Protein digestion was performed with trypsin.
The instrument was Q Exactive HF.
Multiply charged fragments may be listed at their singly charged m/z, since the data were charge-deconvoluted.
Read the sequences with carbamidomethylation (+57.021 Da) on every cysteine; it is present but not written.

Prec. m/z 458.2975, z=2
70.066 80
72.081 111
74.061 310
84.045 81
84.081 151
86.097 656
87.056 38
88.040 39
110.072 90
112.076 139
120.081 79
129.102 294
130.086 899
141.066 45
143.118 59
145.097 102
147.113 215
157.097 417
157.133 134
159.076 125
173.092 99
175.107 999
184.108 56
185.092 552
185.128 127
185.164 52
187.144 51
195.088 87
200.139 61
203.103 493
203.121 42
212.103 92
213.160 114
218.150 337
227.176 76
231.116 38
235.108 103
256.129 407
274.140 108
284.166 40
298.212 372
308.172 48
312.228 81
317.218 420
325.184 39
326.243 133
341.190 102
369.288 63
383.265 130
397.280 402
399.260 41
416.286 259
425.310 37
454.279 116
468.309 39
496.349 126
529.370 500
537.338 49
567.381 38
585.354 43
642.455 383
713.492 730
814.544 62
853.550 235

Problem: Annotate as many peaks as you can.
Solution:
| m/z | ion |
|---|---|
| 72.081 | immonium V |
| 74.061 | a1 |
| 84.081 | immonium K-NH3 |
| 86.097 | immonium L/I |
| 129.102 | y1-H2O |
| 130.086 | y1-NH3 |
| 145.097 | internal-TA-CO |
| 147.113 | y1 |
| 157.133 | internal-AI-CO |
| 173.092 | internal-TA |
| 175.107 | a2 |
| 185.092 | b2-H2O |
| 185.128 | internal-AI |
| 185.164 | internal-LV-CO |
| 200.139 | y2-H2O |
| 203.103 | b2 |
| 213.160 | internal-LV |
| 218.150 | y2 |
| 227.176 | internal-IL |
| 256.129 | b3-H2O |
| 274.140 | b3 |
| 298.212 | internal-AIL |
| 312.228 | internal-LVV |
| 317.218 | y3 |
| 326.243 | internal-ILV |
| 383.265 | internal-LVVA |
| 397.280 | internal-AILV |
| 399.260 | y4-NH3 |
| 416.286 | y4 |
| 425.310 | internal-ILVV |
| 529.370 | y5 |
| 642.455 | y6 |
| 713.492 | y7 |
| 814.544 | y8 |

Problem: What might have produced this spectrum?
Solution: TTAILVVAK
Chance of being right: 99%
Also possible: none

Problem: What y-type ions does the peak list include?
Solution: y1, y2, y3, y4, y5, y6, y7 and y8.

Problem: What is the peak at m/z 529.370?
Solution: m/z 529.370 is y5: the last 5 residues (LVVAK), charge 1+.

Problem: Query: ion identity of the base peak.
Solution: The ion a2 gives the peak at m/z 175.107; it corresponds to the first 2 residues (TT), charge 1+, minus CO.

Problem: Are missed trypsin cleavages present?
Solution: No missed sites.